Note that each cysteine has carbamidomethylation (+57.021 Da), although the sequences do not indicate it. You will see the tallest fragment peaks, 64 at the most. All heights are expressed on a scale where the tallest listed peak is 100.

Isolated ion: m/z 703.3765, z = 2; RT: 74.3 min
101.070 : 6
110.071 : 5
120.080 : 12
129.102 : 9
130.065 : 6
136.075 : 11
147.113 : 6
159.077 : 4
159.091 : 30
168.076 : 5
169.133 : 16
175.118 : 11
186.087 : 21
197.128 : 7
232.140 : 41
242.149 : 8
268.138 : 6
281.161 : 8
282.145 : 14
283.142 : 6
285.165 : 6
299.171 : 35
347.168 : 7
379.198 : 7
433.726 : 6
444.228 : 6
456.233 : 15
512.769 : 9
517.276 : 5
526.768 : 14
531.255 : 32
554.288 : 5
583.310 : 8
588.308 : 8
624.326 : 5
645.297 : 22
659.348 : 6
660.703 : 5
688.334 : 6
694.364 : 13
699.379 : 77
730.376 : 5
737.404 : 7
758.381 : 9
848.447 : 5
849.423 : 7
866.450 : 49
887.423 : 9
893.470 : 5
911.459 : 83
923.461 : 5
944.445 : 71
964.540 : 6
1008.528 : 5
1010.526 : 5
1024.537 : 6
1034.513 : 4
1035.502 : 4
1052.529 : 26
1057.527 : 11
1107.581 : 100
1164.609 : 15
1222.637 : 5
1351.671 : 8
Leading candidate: QGLPVPDPLQEGR
Conf.: 99%
Elemental formula: C61H100N18O20; Monoisotopic mass: 1404.7361 Da; Error: +1.6 ppm; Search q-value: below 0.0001; Protein: Uncharacterized protein (TGME49_225230, S8GF15); Order not fixed by the main ion series: Q1-G2, P6-D7, P8-E11
Labelled peaks:
101.070 a1
168.076 b2-H2O
169.133 internal PV-CO
175.118 y1
186.087 b2
197.128 internal PV
232.140 y2
242.149 internal LQ
281.161 b3-H2O
282.145 b3-NH3
299.171 b3
379.198 b4-NH3
456.233 y8^2+
554.288 y10^2+
694.364 parent-H2O^2+
699.379 y6
911.459 y8
1010.526 y9
1107.581 y10

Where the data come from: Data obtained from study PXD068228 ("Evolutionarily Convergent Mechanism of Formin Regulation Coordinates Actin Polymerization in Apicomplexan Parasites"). Origin (species): Toxoplasma gondii ME49. The sample: strain: ME49; extract: in-gel tryptic digest. Peptides were produced with trypsin as the protease. Acquisition was done on Orbitrap Eclipse.